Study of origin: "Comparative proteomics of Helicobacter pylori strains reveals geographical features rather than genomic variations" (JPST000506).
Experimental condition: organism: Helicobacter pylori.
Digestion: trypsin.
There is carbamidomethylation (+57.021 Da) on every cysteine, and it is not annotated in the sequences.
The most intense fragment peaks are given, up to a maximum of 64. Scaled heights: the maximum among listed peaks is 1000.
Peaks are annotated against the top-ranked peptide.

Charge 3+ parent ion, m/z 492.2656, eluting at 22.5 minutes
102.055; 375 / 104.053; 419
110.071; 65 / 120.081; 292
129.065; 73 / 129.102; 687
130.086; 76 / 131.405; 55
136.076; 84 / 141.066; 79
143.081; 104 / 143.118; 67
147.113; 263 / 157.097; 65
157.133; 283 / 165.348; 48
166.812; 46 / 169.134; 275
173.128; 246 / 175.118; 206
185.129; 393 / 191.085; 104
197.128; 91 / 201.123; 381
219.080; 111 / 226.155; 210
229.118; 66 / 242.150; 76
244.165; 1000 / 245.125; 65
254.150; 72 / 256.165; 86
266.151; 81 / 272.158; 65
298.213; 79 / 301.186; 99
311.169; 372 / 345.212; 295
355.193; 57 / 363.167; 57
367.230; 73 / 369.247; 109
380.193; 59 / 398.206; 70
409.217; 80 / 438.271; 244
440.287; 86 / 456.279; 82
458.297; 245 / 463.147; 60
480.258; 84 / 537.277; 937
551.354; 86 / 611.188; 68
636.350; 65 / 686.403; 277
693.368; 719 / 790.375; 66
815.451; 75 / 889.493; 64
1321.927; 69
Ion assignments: {"y1": 147.11, "y2": 244.17, "y3": 345.21, "y4": 458.30, "y6": 686.40, "y7": 815.45, "b2": 129.07, "b3": 242.15, "y1-H2O": 129.10, "y1-NH3": 130.09, "y2-H2O": 226.16, "y4-H2O": 440.29, "y13-H2O(2+)": 693.37, "b4-H2O": 311.17, "int SMED": 463.15, "Imm-E": 102.06, "Imm-M": 104.05}
Putative IDs:
#1 AGISISMEDIITPK | 99%
Modifications: none
Elemental formula: C64H111N15O22S
Theoretical neutral mass: 1473.7749 Da
Share of listed intensity explained: 47%
Bond coverage: 8 of 13
Protein: Bifunctional DNA-directed RNA polymerase subunit beta-beta' (rpoBC, O25806)
Location: 2011-2024
Observed mass: 1473.775 Da